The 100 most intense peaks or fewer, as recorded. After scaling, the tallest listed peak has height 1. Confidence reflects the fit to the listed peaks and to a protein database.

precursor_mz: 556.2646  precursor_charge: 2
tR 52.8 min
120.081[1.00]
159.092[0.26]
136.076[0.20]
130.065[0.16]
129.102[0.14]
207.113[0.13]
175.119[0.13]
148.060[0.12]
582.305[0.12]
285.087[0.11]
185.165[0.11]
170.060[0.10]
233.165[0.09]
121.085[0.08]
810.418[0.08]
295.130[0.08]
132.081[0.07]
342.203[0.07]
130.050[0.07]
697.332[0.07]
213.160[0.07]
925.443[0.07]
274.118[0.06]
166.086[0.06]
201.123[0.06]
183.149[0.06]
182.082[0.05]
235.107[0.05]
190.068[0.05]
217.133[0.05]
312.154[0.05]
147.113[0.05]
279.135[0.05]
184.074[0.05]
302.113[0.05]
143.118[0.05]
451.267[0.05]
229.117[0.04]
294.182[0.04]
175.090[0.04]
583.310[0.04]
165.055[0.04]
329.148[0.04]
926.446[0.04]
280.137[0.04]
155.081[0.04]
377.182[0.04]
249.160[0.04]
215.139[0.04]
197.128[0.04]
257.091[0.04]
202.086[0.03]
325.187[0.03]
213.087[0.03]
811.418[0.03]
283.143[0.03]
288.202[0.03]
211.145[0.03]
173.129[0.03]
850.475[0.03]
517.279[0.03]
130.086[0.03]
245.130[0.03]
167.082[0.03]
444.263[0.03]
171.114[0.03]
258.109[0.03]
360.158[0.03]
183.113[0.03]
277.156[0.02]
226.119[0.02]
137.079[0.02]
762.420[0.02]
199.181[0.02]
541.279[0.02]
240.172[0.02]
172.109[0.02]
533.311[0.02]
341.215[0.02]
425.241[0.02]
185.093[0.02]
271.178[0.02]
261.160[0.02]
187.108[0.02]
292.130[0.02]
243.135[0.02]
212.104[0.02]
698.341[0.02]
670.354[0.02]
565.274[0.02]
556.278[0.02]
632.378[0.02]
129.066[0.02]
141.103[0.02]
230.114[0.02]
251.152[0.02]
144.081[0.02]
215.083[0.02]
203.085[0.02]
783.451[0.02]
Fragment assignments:
y1 +R: 175.119
y2 +I: 288.202
y3 +Y: 451.267
y4 +M: 582.305
y5 +D: 697.332
y6 +L: 810.418
y7 +D: 925.443
b2 +WD: 302.113
y2-17: 271.178
y4-17: 565.274
y4-17^2: 283.143
a2: 274.118
internal LDM: 360.158
immonium Y: 136.076
immonium W: 159.092
immonium Y isotope: 137.079
y4 isotope: 583.310
y5 isotope: 698.341
y6 isotope: 811.418
y7 isotope: 926.446
Interpretation: WDLDMYIR
Match confidence: 0.99
Modified residues: none
Formula: C51H74N12O14S
Monoisotopic mass: 1110.5168 Da
Precursor error: -1.9 ppm
Share of listed intensity explained: 23%
Bond coverage: 7 of 7
Precursor neutral mass: 1110.515 Da
Residues the ladder does not order: none

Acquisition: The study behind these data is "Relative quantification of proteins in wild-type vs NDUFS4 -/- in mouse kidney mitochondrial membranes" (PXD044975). The sample was sourced from Mus musculus. The study examines how loss of complex I subunit NDUFS4, in a mouse model of Leigh syndrome, affects complex I structure, assembly and function. This dataset gives label-free relative quantification of proteins in kidney mitochondrial membranes from wild-type and ndufs4 knockout littermates, with repeated injections of one sample per genotype. Sample details: material: kidney mitochondrial membranes; genotype: wild type; health: healthy; time: age 4-5 weeks. The protease used was trypsin. Instrument = Q Exactive HF; fragmentation = HCD.